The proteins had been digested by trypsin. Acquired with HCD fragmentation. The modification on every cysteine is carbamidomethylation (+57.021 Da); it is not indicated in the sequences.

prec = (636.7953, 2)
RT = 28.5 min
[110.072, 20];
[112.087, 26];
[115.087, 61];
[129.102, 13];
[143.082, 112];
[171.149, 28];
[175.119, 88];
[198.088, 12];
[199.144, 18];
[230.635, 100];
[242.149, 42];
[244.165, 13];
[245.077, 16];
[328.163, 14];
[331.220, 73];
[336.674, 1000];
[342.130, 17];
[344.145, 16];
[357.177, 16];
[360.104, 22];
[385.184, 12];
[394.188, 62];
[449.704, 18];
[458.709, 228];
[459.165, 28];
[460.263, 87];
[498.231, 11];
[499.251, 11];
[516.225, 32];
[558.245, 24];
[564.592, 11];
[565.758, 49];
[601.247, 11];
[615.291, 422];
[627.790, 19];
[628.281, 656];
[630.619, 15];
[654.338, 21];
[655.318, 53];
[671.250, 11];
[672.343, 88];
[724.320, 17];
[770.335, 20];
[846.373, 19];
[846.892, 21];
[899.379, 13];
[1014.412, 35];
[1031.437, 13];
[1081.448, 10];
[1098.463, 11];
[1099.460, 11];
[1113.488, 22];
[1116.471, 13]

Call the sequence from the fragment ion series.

The precursor m/z of 636.7953 at charge 2+ translates to a neutral mass of 1271.576 Da.

Reading from the C-terminal end, the y series starts at water plus a proton (19.018):
y1 175.119: +156.101 = R
y2 331.220: +156.101 = R
y3 460.263: +129.043 = E
y5 672.343: +212.080 = a gap that fits D + P (order open)
y? 1031.437: +359.094 = residues left unassigned
Difference between MH+ and the last y ion: 241.15 = a gap that fits L/I + Q (order open)

b ions, from the N-terminus, starting at a proton (1.007):
b? 143.082: +142.075 = possibly A + A
b? 242.149: +99.067 = V
b? 357.177: +115.028 = D
b? 601.247: +244.070 = a gap that fits D + E, or M(+15.99) + P (order open)
b? 1098.463: +497.216 = residues left unassigned
The gap from the last b ion to the whole peptide (MH+, less water) is 156.11, which corresponds to R

What the steps support is [gap 142.075]VD[gap 244.070][gap 212.080]ERR; they leave the rest open.

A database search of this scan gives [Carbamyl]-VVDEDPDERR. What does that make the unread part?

142.075 Da is [Carbamyl]-V, whose residues add up to 142.074.
244.070 Da is ED, whose residues add up to 244.070.
212.080 Da is PD, whose residues add up to 212.080.
Its calculated mass is 1271.574 Da, and the precursor gives 1271.576.

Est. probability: 99%
Ions assigned: [(175.119, "y1"), (331.220, "y2"), (460.263, "y3"), (672.343, "y5"), (336.674, "y5 2+"), (394.188, "y6 2+"), (458.709, "y7 2+"), (1031.437, "y8"), (516.225, "y8 2+"), (565.758, "y9 2+"), (143.082, "b1"), (242.149, "b2"), (357.177, "b3"), (601.247, "b5"), (1098.463, "b9"), (654.338, "y5-H2O"), (655.318, "y5-NH3"), (328.163, "y5-NH3 2+"), (385.184, "y6-H2O 2+"), (899.379, "y7-NH3"), (449.704, "y7-H2O 2+"), (1014.412, "y8-NH3"), (1113.488, "y9-NH3"), (1081.448, "b9-NH3"), (115.087, "a1"), (627.790, "prec-H2O 2+"), (628.281, "prec-NH3 2+"), (245.077, "int DE"), (342.130, "int EDP"), (344.145, "int VDE"), (360.104, "int DED"), (498.231, "int PDER"), (112.087, "imm. R-NH3"), (1099.460, "b9 13C")]